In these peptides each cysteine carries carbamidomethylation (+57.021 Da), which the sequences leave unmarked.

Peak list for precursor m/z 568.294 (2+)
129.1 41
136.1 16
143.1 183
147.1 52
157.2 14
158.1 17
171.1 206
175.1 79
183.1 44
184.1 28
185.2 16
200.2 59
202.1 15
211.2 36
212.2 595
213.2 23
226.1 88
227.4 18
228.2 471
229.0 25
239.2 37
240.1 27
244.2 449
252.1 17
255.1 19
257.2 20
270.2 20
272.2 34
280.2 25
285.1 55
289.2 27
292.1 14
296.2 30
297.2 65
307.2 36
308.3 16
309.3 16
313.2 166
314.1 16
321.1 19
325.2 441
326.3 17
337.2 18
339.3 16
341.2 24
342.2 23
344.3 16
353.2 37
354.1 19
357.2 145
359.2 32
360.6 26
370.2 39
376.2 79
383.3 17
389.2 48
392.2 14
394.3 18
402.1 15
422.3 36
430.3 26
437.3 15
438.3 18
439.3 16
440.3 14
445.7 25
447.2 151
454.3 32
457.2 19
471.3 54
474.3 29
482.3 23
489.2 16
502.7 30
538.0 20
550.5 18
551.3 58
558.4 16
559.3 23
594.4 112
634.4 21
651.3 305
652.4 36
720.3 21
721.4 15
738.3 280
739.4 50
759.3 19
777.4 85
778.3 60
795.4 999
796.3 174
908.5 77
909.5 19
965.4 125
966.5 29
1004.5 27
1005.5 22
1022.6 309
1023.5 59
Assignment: LGGLGSGFASNR
Estimated probability: 0.99
PTMs: none
Monoisotopic mass: 1134.5782 Da
Bond coverage: 11 of 11
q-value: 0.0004
Taxon: Homo sapiens
Measured neutral mass: 1134.573 Da
Specificity: one end was not made by the enzyme
Order not shown by the fragments: none
Fragment assignments:
  143.1 a2+
  171.1 b2+
  175.1 y1+
  228.2 b3+
  289.2 y2+
  313.2 a4+
  341.2 b4+
  359.2 y3-NH3+
  370.2 a5+
  376.2 y3+
  430.3 y4-NH3+
  447.2 y4+
  559.3 precursor-H2O++
  594.4 y5+
  634.4 y6-NH3+
  651.3 y6+
  652.4 y6+ isotope
  720.3 y7-H2O+
  738.3 y7+
  739.4 y7+ isotope
  777.4 y8-H2O+
  795.4 y8+
  796.3 y8+ isotope
  908.5 y9+
  909.5 y9+ isotope
  965.4 y10+
  966.5 y10+ isotope
  1004.5 y11-H2O+
  1022.6 y11+
  1023.5 y11+ isotope

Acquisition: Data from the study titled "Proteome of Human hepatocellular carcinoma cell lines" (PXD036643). organism=Homo sapiens. Proteomic profiling of nine commonly used hepatocellular carcinoma cell lines, with each cell line's digest fractionated by high-pH reversed-phase chromatography into six fractions and analysed by data-dependent LC-MS/MS. The aim is a proteome overview of the cell lines and a spectral library for DIA quantification. The runs here are the six fractions of one replicate of the HCCLM3 cell line. Cells lysed in T-PER with sonication, FASP trypsin digestion, high-pH reversed-phase tip fractionation into six fractions; nanoLC C18 80-min gradient on Orbitrap Fusion Lumos, DDA with HCD and ion-trap MS2. Conditions of this sample: run type: fraction series; strain: HCCLM3; material: cultured cells; health: hepatocellular carcinoma; medium: DMEM with 10% fetal bovine serum; extract: whole-cell lysate tryptic peptides, high-pH reversed-phase fractionated; fraction: 5. Proteins were subjected to digestion with trypsin. Fragmentation | HCD. Fragments were measured at unit resolution, so match them within 0.5 m/z.